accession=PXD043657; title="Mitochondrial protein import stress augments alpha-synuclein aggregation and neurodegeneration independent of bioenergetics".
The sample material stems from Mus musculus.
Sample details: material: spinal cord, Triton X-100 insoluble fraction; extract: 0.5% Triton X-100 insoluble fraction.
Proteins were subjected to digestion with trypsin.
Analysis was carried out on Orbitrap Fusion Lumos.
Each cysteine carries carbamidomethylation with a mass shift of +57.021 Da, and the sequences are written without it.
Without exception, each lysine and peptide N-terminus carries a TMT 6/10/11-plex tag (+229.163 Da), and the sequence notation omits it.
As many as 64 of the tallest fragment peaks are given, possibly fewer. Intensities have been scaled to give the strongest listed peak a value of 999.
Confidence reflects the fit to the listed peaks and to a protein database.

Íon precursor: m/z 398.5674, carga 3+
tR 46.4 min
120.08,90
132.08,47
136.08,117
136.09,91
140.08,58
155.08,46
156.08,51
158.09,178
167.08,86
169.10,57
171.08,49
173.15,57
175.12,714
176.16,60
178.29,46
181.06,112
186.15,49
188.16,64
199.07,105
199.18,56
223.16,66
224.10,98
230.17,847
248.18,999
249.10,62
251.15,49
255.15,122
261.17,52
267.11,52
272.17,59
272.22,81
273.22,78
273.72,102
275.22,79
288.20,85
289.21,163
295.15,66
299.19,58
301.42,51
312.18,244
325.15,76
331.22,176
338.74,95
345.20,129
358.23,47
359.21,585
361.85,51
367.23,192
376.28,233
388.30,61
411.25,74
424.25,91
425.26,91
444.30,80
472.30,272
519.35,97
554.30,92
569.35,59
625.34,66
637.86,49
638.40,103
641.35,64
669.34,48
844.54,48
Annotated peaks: 175.12 y1; 288.20 y2; 425.26 y3; 554.30 y4; 625.34 y5; 359.21 b1; 472.30 b2; 569.35 b3; 158.09 y1-NH3; 331.22 a1; 444.30 a2; 230.17 whole tag
ID: ELPAEHLR (prob. 0.99)
Mods: only the fixed ones
Monoisotopic mass: 1192.6767 Da
Precursor error: +3.1 ppm
Backbone bonds with an ion: 7 of 7
Organism: Mus musculus
Precursor neutral mass: 1192.680 Da
Order taken from the database: none